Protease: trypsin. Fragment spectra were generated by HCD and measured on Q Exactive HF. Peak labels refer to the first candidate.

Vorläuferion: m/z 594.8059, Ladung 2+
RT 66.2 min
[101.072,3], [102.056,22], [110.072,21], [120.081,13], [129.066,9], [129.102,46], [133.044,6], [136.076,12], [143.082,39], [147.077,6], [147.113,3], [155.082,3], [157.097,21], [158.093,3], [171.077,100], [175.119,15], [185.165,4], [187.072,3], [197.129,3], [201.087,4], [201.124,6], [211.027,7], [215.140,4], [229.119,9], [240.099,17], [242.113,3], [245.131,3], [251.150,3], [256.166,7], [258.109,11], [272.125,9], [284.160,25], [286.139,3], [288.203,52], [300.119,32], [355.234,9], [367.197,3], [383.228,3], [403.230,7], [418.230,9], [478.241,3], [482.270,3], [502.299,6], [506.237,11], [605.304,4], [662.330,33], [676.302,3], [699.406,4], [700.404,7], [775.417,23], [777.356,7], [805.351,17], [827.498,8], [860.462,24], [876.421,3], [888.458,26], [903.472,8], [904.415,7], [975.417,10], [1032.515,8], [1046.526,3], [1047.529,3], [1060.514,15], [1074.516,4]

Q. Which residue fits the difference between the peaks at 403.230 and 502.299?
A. Subtraction gives 99.069, which matches the residue mass of valine (V) (99.068).

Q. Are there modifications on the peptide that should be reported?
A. Affirmative: carbamidomethylation on C6.

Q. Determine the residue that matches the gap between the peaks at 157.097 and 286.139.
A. Gap of 129.042 observed, consistent with residue mass 129.043 for glutamate (E).

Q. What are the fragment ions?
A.
ion	m/z
y1 +R	175.119
y2 +I	288.203
y3 +D	403.230
y4 +V	502.299
y5 +C[+57.0215]	662.330
y6 +I	775.417
y7 +Q	903.472
y8 +E	1032.515
b2 +GV	157.097
b3 +E	286.139
y1-NH3	158.093
a2	129.102
Q immonium	101.072
E immonium	102.056
C(cam) immonium	133.044

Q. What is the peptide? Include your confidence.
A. GVEQIC[+57.0215]VDIR
Reliability: 0.99

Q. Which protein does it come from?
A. Neuronal membrane glycoprotein M6-b (GPM6B, Q13491), residues 181 to 190.

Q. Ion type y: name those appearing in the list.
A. y1, y2, y3, y4, y5, y6, y7 and y8.

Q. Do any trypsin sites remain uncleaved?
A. Zero missed sites.

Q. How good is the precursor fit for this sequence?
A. Against the calculated m/z of 594.8057, the error is +0.3 ppm.